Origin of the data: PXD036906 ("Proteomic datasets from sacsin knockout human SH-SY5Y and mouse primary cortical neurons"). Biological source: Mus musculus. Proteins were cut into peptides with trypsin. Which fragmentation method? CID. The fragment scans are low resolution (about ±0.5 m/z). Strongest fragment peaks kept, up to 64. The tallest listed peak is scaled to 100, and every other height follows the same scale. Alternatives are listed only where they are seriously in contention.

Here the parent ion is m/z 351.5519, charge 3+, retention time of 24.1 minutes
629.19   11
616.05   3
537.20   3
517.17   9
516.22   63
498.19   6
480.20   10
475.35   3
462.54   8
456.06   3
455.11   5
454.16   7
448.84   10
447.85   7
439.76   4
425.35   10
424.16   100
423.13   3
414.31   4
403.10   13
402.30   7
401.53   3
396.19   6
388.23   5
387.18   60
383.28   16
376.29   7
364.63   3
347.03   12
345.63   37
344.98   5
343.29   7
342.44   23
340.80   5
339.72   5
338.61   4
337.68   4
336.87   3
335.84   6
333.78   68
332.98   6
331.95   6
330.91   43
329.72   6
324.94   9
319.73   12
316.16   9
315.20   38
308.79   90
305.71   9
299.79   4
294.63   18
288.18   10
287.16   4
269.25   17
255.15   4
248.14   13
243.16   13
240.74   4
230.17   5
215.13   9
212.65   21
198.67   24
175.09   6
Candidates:
* [TMT6plex]-GHLEVLR (90%)
* [TMT6plex]-LHGEVLR (5%)
Modifications: a TMT 6/10/11-plex tag on the N-terminus
Calculated monoisotopic mass: 1051.6341 Da
Cleavages seen: 6 of 6
Protein: 2-5A-dependent ribonuclease (Rnasel, Q05921)
Protein positions: 179-185
Species: Mus musculus
Neutral mass: 1051.634 Da
Peak identities for the leading candidate:
175.09,y1
212.65,b2^2
269.25,b3^2
287.16,b1
288.18,y2
315.20,y5^2
333.78,b4^2
345.63,precursor-18^3
383.28,b5^2
387.18,y3
388.23,y3 iso1
396.19,a2
424.16,b2
425.35,b2 iso1
516.22,y4
517.17,y4 iso1
537.20,b3
629.19,y5